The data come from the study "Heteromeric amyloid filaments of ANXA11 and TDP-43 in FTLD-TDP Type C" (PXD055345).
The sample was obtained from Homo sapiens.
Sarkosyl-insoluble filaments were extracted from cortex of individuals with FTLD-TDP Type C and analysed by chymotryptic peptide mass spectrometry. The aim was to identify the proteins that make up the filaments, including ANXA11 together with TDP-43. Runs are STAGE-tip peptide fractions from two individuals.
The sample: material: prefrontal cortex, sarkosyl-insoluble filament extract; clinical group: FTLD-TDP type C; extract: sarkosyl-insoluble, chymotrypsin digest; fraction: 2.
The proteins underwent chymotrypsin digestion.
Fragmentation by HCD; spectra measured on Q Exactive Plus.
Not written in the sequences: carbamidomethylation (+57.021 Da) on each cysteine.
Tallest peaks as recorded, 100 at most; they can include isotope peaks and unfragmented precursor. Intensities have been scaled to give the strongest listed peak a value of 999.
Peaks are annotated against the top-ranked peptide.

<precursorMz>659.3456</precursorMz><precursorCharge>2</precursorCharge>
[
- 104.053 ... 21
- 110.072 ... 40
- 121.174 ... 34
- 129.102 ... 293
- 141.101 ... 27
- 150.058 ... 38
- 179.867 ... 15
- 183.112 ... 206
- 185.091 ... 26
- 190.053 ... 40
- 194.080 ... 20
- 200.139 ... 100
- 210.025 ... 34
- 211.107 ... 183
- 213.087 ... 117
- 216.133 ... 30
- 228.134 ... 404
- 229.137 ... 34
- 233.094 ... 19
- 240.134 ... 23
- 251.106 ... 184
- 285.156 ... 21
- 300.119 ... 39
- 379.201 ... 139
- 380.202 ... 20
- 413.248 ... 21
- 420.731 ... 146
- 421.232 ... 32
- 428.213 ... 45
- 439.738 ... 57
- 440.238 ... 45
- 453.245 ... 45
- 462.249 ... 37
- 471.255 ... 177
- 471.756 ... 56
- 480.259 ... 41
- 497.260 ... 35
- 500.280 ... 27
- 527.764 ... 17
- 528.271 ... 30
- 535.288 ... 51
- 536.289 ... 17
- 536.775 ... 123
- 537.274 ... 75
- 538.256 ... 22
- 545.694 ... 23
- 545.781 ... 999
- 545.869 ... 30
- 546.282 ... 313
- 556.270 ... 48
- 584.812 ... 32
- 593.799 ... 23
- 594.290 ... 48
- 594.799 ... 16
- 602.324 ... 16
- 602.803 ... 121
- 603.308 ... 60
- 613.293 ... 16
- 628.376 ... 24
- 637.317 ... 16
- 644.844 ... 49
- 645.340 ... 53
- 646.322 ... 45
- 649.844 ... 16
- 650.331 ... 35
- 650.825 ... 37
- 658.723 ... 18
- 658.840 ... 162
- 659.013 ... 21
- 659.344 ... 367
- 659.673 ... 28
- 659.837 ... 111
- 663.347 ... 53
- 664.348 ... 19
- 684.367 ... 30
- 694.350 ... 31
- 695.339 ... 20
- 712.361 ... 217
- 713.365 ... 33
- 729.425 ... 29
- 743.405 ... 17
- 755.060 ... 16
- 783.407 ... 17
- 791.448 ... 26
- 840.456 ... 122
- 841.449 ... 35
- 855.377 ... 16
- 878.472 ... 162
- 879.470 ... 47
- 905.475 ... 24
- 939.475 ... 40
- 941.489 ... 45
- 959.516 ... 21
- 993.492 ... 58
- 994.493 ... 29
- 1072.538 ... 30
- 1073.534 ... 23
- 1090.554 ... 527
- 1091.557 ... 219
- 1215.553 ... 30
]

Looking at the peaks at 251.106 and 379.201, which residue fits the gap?
A gap of 128.095 fits lysine (K), residue mass 128.095.

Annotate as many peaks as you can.
mz,ion
150.06,y1
251.11,y2
379.20,y3
535.29,y5
663.35,y6
791.45,y7
878.47,y8
439.74,y8 2+
993.49,y9
497.26,y9 2+
1090.55,y10
545.78,y10 2+
602.80,y11 2+
228.13,b2
783.41,b7
939.48,b9
584.81,b11 2+
233.09,y2-H2O
645.34,y6-H2O
646.32,y6-NH3
1072.54,y10-H2O
536.78,y10-H2O 2+
593.80,y11-H2O 2+
594.29,y11-NH3 2+
211.11,b2-NH3
200.14,a2
650.33,prec-H2O 2+
650.83,prec-NH3 2+
659.34,prec 2+
185.09,int. PD-CO
213.09,int. PD
216.13,int. SK
285.16,int. QGV
300.12,int. PDS
413.25,int. KQGV
428.21,int. PDSK
556.27,int. PDSKQ
613.29,int. PDSKQG
104.05,immonium M
229.14,b2 13C
380.20,y3 13C
440.24,y8 2+ 13C
536.29,y5 13C
537.27,y10-H2O 2+ 13C
546.28,y10 2+ 13C
603.31,y11 2+ 13C
664.35,y6 13C
879.47,y8 13C
994.49,y9 13C
1073.53,y10-H2O 13C
1091.56,y10 13C

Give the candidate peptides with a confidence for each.
LNPDSKQGVKTM [confident, 99%]